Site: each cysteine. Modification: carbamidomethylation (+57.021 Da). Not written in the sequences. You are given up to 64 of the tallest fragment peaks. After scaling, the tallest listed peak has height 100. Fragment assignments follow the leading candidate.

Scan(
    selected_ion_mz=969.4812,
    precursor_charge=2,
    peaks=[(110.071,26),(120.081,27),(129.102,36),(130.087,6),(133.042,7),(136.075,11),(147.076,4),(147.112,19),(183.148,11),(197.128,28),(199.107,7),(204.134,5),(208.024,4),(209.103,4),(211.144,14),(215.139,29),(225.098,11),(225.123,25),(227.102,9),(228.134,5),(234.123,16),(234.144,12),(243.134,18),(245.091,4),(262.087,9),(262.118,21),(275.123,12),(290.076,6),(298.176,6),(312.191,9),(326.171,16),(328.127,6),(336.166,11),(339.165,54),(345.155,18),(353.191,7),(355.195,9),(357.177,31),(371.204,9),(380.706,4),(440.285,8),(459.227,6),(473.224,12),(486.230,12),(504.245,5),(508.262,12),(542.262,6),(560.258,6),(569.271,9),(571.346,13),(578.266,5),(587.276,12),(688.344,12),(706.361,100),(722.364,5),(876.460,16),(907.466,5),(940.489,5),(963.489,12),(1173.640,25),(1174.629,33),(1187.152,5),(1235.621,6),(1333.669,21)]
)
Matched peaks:
- y6, 706.361
- b3-H2O, 339.165
- y1-H2O, 129.102
- b3, 357.177
- a2, 215.139
- immonium F, 120.081
- immonium H, 110.071
- b2-H2O, 225.123
- y11, 1173.640
- y12, 1333.669
- int. NF, 262.118
- y1, 147.112
- b2, 243.134
- int. NF-CO, 234.123
- y8, 876.460
- int. PL, 211.144
- int. HH, 275.123
- int. PTHH, 473.224
- y2, 234.144
- b4-H2O, 486.230
- y9, 963.489
- y4, 508.262
- b5-H2O, 587.276
- y6-H2O, 688.344
- int. PL-CO, 183.148
- int. HS, 225.098
- int. PTH, 336.166
- y3, 371.204
- int. IPT, 312.191
- int. PLSG, 355.195
- int. TC, 262.087
- int. PT, 199.107
- immonium C(cam), 133.042
- y3-H2O, 353.191
- y1-NH3, 130.087
- int. PLS, 298.176
- int. PTHHS, 560.258
- b4, 504.245
Call: E(me)VNFTCPLSGIPTHHSK (0.90)
Molecular formula: C85H132N24O26S
Calculated monoisotopic mass: 1936.9465 Da
Precursor error: +0.7 ppm
Share of listed intensity explained: 75%
Backbone bonds with an ion: 12 of 16
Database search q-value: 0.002
From protein: Mss51 protein (DASC09_055850, A0AAV5QU53)
Protein positions: 84-100
Residues whose order the peaks leave open: E1-V2, P7-L8, G10-I11, P12-T13

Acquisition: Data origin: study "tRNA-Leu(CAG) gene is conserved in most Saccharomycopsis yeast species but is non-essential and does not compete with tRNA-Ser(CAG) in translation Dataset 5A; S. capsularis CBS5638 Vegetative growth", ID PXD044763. The origin of the sample is Saccharomycopsis capsularis. The study asks whether the tRNA-Leu(CAG) gene retained in Saccharomycopsis yeasts takes part in translation of CUG codons, which are normally read as serine. This dataset holds proteomics of S. capsularis strain CBS5638 grown vegetatively, with peptide fractions and a whole cell lysate analysed to check whether CUG sites are translated as Ser or Leu. Sample details: strain: CBS5638; material: cells; time: 3 days (vegetative growth); medium: YPD agar. The proteins had been digested by trypsin. The measurements were made on Q Exactive. The peak lists were processed by MaxQuant, which moves fragments of known charge to their 1+ m/z.